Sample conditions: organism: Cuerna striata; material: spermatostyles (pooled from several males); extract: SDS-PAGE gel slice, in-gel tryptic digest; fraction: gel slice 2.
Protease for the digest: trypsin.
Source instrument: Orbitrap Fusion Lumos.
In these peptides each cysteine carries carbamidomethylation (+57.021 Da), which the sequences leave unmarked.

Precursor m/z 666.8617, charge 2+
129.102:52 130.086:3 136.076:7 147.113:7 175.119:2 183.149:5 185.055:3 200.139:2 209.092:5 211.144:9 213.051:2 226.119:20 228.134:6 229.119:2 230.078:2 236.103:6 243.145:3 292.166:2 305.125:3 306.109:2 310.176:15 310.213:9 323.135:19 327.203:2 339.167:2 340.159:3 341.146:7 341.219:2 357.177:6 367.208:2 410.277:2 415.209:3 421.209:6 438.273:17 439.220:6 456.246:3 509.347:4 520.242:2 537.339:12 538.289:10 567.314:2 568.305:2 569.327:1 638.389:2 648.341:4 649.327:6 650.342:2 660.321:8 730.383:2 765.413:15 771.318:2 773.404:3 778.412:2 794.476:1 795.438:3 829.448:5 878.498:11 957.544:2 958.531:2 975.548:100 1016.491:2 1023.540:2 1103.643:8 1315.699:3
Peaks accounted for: 975.548: y8; 129.102: y1-H2O; 438.273: int PLVQ; 765.413: y6; 310.176: y2; 537.339: int PLVQV; 878.498: y7; 538.289: y4; 211.144: int PL; 310.213: int PLV; 1103.643: y9; 341.146: b3-NH3; 136.076: imm(Y); 147.113: y1; 228.134: int VQ; 649.327: y5-NH3; 421.209: y3-H2O; 439.220: y3; 357.177: int QVE; 183.149: int PL-CO; 648.341: y5-H2O; 130.086: y1-NH3; 795.438: b7; 340.159: b3-H2O; 456.246: int VQVE; 243.145: int NK; 230.078: b2; 327.203: int VQV; 341.219: int LVQ; 957.544: y8-H2O; 650.342: b6-NH3; 958.531: y8-NH3; 229.119: int VE; 292.166: y2-H2O; 520.242: int QVEY; 568.305: b5; 213.051: b2-NH3; 1023.540: b9; 200.139: int VQ-CO; 339.167: int QVE-H2O; 778.412: b7-NH3
Matches:
#1 DNKPLVQVEYK (confidence 0.99)
Modified residues: none
Formula: C60H97N15O19
Precursor mass error: +0.2 ppm
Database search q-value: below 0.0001
Precursor neutral mass: 1331.709 Da
Residues whose order the peaks leave open: D1-N2, V6-Q7